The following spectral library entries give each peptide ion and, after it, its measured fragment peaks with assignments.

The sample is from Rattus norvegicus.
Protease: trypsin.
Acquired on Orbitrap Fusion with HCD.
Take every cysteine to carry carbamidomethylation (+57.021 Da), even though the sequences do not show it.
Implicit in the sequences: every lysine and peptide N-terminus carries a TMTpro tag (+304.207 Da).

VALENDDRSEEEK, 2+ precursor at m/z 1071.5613
173.501 / 37
230.170 / 21
262.773 / 5
305.214 / 15 "tag ion"
376.287 / 10 "a(1)"
388.287 / 6
392.246 / 9
404.283 / 25 "b(1)"
451.320 / 12 "y(1)"
475.320 / 13 "b(2)"
497.212 / 5
505.330 / 13
541.295 / 12 "y(6)++"
556.507 / 5
588.402 / 7 "b(3)"
598.807 / 12 "y(7)++"
618.414 / 28
683.377 / 10
717.446 / 7 "b(4)"
719.461 / 23
802.499 / 9
820.512 / 15
838.518 / 10
855.912 / 6
890.572 / 6
946.516 / 9 "b(6)"
958.600 / 8
975.577 / 100
975.627 / 83
1062.551 / 9 "parent-H2O++"
1063.049 / 16 "parent-NH3++"
1081.579 / 7 "y(6)"
1196.610 / 14 "y(7)"
1562.770 / 5 "b(11)"
1645.244 / 5
1834.255 / 6
1969.982 / 8
1981.979 / 12
1985.998 / 14
1987.000 / 19
Certainty: 0.99

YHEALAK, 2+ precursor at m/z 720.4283
173.499 / 10
179.170 / 6
230.170 / 46
232.177 / 8
233.180 / 16
248.194 / 6
267.109 / 16 "internal HE"
305.214 / 45 "tag ion"
320.135 / 11 "internal HEA-H2O"
338.146 / 10 "internal HEA"
388.288 / 10
440.283 / 54 "a(1)"
451.230 / 9 "internal HEAL"
451.320 / 71 "y(1)"
468.277 / 100 "b(1)"
486.793 / 8 "y(6)++"
522.267 / 9
522.357 / 70 "y(2)"
577.341 / 28 "a(2)"
605.336 / 52 "b(2)"
635.441 / 35 "y(3)"
706.384 / 18 "a(3)"
706.478 / 51 "y(4)"
734.379 / 73 "b(3)"
777.421 / 11 "a(4)"
805.416 / 78 "b(4)"
817.510 / 6 "y(5)-H2O"
835.521 / 30 "y(5)"
890.505 / 15 "a(5)"
918.499 / 51 "b(5)"
972.579 / 35 "y(6)"
989.537 / 32 "b(6)"
1135.642 / 10
1210.685 / 10
1261.693 / 8
1278.714 / 19
1279.714 / 50
1282.724 / 23
1283.728 / 31
1284.731 / 42
Certainty: 0.99

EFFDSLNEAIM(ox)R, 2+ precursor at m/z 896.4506
120.081 / 40 "immonium F"
158.092 / 7 "y(1)-NH3"
173.499 / 19
175.119 / 30 "y(1)"
199.108 / 7
227.103 / 13
230.170 / 28
233.180 / 16
241.130 / 8
305.214 / 33 "tag ion"
323.225 / 19
346.174 / 8
392.247 / 9
406.262 / 11 "a(1)"
407.722 / 7
418.299 / 8
434.257 / 33 "b(1)"
442.277 / 21 "y(4)-CH4SO"
451.320 / 35
465.245 / 38
581.326 / 13 "b(2)"
585.315 / 8
643.815 / 10
691.341 / 11
718.479 / 10
762.378 / 27
843.421 / 29 "b(4)"
864.449 / 100 "parent-CH4SO++"
875.462 / 13
885.479 / 54 "y(8)-CH4SO"
930.452 / 13 "b(5)"
1043.539 / 7 "b(6)"
1147.574 / 8 "y(10)-CH4SO"
1286.622 / 8 "b(8)"
1294.643 / 19 "y(11)-CH4SO"
1566.755 / 17
1567.756 / 24
1570.767 / 18
1571.768 / 26
1573.775 / 25
Certainty: 0.99

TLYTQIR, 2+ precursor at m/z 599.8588
136.076 / 11 "immonium Y"
158.092 / 14 "y(1)-NH3"
173.498 / 10
175.119 / 55 "y(1)"
230.114 / 11
230.170 / 14
233.180 / 7
271.176 / 15 "y(2)-NH3"
288.203 / 7 "y(2)"
305.214 / 10 "tag ion"
383.227 / 6
406.262 / 18 "b(1)"
416.262 / 5 "y(3)"
451.320 / 10
500.282 / 5 "y(4)-NH3"
517.309 / 7 "y(4)"
519.346 / 27 "b(2)"
577.846 / 5
590.854 / 6 "parent-H2O++"
630.377 / 5
680.372 / 5 "y(5)"
682.409 / 23 "b(3)"
765.446 / 8 "b(4)-H2O"
783.457 / 13 "b(4)"
793.456 / 9 "y(6)"
911.515 / 11 "b(5)"
969.548 / 8
994.549 / 7
1000.567 / 6
1020.555 / 10
1021.552 / 14
1025.563 / 5
1026.571 / 9
1037.576 / 54
1038.576 / 100
1041.588 / 44
1042.588 / 48
1042.650 / 6
1044.594 / 62
1066.570 / 6
Certainty: 0.99

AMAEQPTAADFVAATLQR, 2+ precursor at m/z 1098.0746
173.497 / 13
173.502 / 22
175.119 / 31 "y(1)"
230.170 / 32
233.180 / 13
286.151 / 9 "y(2)-NH3"
305.214 / 34 "tag ion"
348.256 / 32 "a(1)"
376.251 / 100 "b(1)"
404.283 / 9
430.145 / 8
451.319 / 14
456.208 / 19 "internal EQPT"
479.297 / 9 "a(2)"
507.292 / 62 "b(2)"
517.309 / 9 "y(4)"
550.334 / 7 "a(3)"
578.329 / 38 "b(3)"
588.346 / 7 "y(5)"
614.266 / 8
659.383 / 12 "y(6)"
679.376 / 12 "a(4)"
707.371 / 58 "b(4)"
724.397 / 19
758.451 / 9 "y(7)"
807.434 / 15 "a(5)"
835.429 / 62 "b(5)"
905.519 / 67 "y(8)"
1021.548 / 10
1089.570 / 9 "parent-NH3++"
1092.585 / 9
1163.624 / 7
1291.634 / 8
1360.720 / 30 "y(13)"
1361.723 / 66
1472.756 / 12
1489.781 / 16
1618.825 / 10
1689.859 / 10
1820.902 / 9
Certainty: 0.99